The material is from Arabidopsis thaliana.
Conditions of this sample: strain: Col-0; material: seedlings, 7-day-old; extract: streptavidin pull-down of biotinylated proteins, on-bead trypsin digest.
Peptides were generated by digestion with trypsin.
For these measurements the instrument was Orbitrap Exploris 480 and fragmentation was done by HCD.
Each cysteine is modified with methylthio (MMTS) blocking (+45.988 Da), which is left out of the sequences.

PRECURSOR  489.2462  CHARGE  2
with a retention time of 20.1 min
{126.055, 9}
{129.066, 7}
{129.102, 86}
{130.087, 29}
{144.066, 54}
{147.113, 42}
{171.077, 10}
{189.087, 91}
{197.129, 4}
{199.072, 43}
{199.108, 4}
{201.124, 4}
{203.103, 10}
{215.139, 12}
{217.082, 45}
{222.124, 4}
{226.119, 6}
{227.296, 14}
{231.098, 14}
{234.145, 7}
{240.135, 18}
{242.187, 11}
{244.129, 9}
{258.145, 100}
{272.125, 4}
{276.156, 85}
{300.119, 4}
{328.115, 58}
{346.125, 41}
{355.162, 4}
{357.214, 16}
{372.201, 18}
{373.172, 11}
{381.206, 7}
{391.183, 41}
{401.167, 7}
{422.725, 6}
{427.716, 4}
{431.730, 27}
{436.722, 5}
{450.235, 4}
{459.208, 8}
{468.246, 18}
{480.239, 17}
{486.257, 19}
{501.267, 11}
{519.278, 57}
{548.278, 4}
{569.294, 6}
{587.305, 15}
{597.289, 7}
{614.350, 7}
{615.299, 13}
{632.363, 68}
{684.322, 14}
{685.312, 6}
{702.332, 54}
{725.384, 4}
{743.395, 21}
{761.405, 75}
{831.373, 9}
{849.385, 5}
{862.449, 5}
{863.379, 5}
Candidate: DTEIKDEK
Conf.: probable, 90%
Mods: none
Elemental formula: C40H68N10O18
Monoisotopic mass: 976.4713 Da
Matched intensity: 83%
Cleavages seen: 7 of 7
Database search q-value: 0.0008
Order taken from the database: none
Identified fragments: y(1)-H2O at 129.10, y(1)-NH3 at 130.09, y(1) at 147.11, a(2) at 189.09, b(2)-H2O at 199.07, internal TE-CO at 203.10, b(2) at 217.08, internal TE at 231.10, internal IK at 242.19, internal KD at 244.13, y(2)-H2O at 258.15, y(2) at 276.16, b(3)-H2O at 328.12, b(3) at 346.13, internal IKD at 357.21, y(6)-H2O++ at 372.20, y(3)-H2O at 373.17, y(6)++ at 381.21, y(3) at 391.18, y(7)-H2O++ at 422.73, y(7)++ at 431.73, b(4) at 459.21, parent-H2O++ at 480.24, internal EIKD at 486.26, y(4)-H2O at 501.27, y(4) at 519.28, b(5)-H2O at 569.29, b(5) at 587.31, y(5)-H2O at 614.35, y(5) at 632.36, b(6)-H2O at 684.32, b(6)-NH3 at 685.31, b(6) at 702.33, y(6)-H2O at 743.40, y(6) at 761.41, b(7) at 831.37, y(7) at 862.45